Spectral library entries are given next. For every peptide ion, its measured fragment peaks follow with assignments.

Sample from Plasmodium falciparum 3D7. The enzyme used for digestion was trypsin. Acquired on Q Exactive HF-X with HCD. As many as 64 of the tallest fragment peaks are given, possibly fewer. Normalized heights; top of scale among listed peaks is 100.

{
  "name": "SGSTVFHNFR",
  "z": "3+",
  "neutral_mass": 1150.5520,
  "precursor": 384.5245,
  "mz": [80.719,84.082,86.097,110.072,117.066,120.082,129.102,145.061,185.165,200.630,213.160,215.337,225.042,239.095,287.147,366.166,400.255,408.911,436.230,527.644,573.287,574.282,640.270,720.360,817.647,819.431,1167.770],
  "height": [7,25,100,32,39,33,35,37,44,15,12,50,28,14,13,36,30,11,26,7,49,10,16,54,8,13,7],
  "label": ["","","","immonium H","a2","immonium F","","b2","","","","","","","y4 2+","","","","y3","","y4","","","y5","","y6",""]
}
Reliability: 99%